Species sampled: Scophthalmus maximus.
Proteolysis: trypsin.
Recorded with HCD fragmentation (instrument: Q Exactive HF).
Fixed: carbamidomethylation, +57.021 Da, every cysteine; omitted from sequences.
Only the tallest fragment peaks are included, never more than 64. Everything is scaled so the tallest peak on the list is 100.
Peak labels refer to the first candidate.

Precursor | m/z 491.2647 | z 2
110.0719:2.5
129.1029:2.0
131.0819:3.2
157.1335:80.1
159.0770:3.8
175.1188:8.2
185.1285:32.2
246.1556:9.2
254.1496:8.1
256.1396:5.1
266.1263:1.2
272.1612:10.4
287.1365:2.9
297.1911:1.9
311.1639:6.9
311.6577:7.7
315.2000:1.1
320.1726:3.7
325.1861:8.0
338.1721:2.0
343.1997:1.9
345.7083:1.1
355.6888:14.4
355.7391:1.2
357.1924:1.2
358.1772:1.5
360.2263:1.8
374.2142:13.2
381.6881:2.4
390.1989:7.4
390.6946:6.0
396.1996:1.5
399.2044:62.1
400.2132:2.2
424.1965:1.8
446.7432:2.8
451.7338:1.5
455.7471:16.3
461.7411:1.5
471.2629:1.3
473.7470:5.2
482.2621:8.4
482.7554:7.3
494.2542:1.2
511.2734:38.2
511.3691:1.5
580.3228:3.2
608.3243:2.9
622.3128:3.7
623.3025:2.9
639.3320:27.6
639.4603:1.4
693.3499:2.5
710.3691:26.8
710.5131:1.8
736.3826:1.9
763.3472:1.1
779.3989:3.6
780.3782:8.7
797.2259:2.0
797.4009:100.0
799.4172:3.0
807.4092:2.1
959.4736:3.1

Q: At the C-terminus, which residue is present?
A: Arginine (R).

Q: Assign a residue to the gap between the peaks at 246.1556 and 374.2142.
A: The spacing comes out at 128.0586. That corresponds to glutamine (Q), residue mass 128.0586.

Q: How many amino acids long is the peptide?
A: The peptide has 9 residues.

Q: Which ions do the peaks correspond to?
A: y1 +R (175.1188), y2 +A (246.1556), y3 +Q (374.2142), y4 +H (511.2734), y4++ (256.1396), y5 +Q (639.3320), y5++ (320.1726), y6 +A (710.3691), y6++ (355.6888), y7 +S (797.4009), y7++ (399.2044), y8++ +L (455.7471), b2 +AL (185.1285), b3 +S (272.1612), b4 +A (343.1997), b8 (807.4092), y3-NH3 (357.1924), y5-NH3++ (311.6577), y6-NH3 (693.3499), y7-H2O (779.3989), y7-NH3 (780.3782), y7-H2O++ (390.1989), y7-NH3++ (390.6946), y8-H2O++ (446.7432), b3-H2O (254.1496), b4-H2O (325.1861), a2 (157.1335), a4 (315.2000), precursor-H2O++ (482.2621), precursor-NH3++ (482.7554), SA-CO internal (131.0819), SA internal (159.0770), QH internal (266.1263), SAQ internal (287.1365), SAQH internal (424.1965), imm H (110.0719)

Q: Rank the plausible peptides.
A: ALSAQHQAR (high, 99%)

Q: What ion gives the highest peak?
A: That's y7 at m/z 797.4009, in other words the last 7 residues (SAQHQAR), charge 1+.

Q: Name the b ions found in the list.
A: b2, b3, b4 and b8.